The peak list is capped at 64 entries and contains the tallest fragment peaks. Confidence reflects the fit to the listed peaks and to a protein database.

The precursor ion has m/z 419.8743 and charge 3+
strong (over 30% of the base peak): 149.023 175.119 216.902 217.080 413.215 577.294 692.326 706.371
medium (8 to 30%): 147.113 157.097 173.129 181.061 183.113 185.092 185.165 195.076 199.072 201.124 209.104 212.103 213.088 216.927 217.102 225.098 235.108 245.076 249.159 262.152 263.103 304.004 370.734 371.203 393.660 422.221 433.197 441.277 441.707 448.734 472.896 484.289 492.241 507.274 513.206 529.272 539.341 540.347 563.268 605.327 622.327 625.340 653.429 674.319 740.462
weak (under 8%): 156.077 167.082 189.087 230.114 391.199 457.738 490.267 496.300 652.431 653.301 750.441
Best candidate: DEVAHTLTESR (prob. 0.99)
Modified residues: none; Molecular formula: C51H84N16O21; Theoretical neutral mass: 1256.5997 Da; Precursor error: +1.1 ppm; Cleavages seen: 9 of 10; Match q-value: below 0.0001; Order taken from the database: D1-E2
Annotation: 175.119 [y1], 262.152 [y2], 391.199 [y3], 492.241 [y4], 605.327 [y5], 706.371 [y6], 422.221 [y7^2], 457.738 [y8^2], 507.274 [y9^2], 245.076 [b2], 653.301 [b6], 413.215 [y7-18^2], 448.734 [y8-18^2], 217.080 [a2]

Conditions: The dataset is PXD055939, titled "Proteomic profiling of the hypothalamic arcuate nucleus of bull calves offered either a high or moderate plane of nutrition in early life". Sampled organism(s): Bos taurus. Proteins were cut into peptides with trypsin. Instrument = Q Exactive HF; fragmentation = HCD.